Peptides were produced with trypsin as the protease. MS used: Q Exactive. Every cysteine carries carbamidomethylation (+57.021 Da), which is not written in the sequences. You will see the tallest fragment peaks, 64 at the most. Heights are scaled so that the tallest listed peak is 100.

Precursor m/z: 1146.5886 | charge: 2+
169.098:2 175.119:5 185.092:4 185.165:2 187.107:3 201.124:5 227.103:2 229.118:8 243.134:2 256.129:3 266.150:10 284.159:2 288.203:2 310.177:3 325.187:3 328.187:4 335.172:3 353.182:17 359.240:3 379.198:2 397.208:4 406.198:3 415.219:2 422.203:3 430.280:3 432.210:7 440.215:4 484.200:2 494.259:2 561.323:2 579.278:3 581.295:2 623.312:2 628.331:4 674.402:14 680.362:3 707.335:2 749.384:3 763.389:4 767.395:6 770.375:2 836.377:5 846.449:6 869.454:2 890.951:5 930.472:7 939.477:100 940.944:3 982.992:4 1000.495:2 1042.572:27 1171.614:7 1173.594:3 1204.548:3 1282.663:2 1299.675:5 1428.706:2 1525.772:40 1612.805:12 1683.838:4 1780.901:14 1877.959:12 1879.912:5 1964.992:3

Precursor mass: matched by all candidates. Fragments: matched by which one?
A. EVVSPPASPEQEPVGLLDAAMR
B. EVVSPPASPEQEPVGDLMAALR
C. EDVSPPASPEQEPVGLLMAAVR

Choose B, EVVSPPASPEQEPVGDLMAALR.

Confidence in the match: strong, 90%
Ion assignments: 169.098 -> PA internal | 175.119 -> y1 | 185.092 -> SP internal | 187.107 -> VS internal | 201.124 -> a2 | 227.103 -> PE internal | 229.118 -> b2 | 256.129 -> PAS internal | 266.150 -> PPA internal | 284.159 -> VSP internal | 288.203 -> y2 | 310.177 -> b3-H2O | 328.187 -> b3 | 353.182 -> SPPA internal | 359.240 -> y3 | 397.208 -> b4-H2O | 415.219 -> b4 | 430.280 -> y4 | 494.259 -> b5-H2O | 561.323 -> y5 | 579.278 -> PPASPE internal | 674.402 -> y6 | 680.362 -> b7 | 749.384 -> b8-H2O | 763.389 -> y14++ | 767.395 -> b8 | 846.449 -> y8 | 890.951 -> y17++ | 930.472 -> y18-H2O++ | 939.477 -> y18++ | 982.992 -> y19++ | 1042.572 -> y10 | 1171.614 -> y11 | 1299.675 -> y12 | 1428.706 -> y13 | 1525.772 -> y14 | 1612.805 -> y15 | 1683.838 -> y16 | 1780.901 -> y17 | 1877.959 -> y18 | 1964.992 -> y19